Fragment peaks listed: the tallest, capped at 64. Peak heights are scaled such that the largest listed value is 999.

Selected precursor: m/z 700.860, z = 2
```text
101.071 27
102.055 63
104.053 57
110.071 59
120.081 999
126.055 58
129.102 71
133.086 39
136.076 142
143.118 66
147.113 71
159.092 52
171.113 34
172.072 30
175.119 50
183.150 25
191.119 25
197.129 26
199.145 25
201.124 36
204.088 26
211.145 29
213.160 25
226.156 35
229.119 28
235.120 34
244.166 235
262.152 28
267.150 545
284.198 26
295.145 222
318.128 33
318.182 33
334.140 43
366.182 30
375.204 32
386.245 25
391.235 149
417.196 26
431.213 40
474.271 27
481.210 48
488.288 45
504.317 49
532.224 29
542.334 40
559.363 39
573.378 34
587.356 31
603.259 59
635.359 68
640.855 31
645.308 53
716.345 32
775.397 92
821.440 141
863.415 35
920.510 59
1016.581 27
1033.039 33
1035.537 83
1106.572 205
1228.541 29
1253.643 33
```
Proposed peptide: FFADVWMLFPK
Confidence in the match: 99%
Chemical formula: C72H97N13O14S | Calculated mass: 1399.6999 Da | Share of listed intensity explained: 68% | Backbone bonds with an ion: 10 of 10 | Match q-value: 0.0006 | Measured neutral mass: 1399.705 Da
What each peak is: 147.113 y1+, 244.166 y2+, 391.235 y3+, 504.317 y4+, 635.359 y5+, 318.182 y5++, 821.440 y6+, 920.510 y7+, 1035.537 y8+, 1106.572 y9+, 1253.643 y10+, 295.145 b2+, 366.182 b3+, 481.210 b4+, 129.102 y1-H2O+, 226.156 y2-H2O+, 267.150 a2+, 318.128 int. WM, 334.140 int. FAD, 417.196 int. VWM, 431.213 int. WML, 532.224 int. DVWM, 104.053 M immonium, 120.081 F immonium, 159.092 W immonium

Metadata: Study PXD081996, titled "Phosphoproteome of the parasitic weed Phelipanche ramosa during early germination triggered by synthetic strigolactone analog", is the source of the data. Recorded for this sample: organism: Phelipanche ramosa; material: seeds. Digested with trypsin. Instrument: Orbitrap Exploris 240, HCD.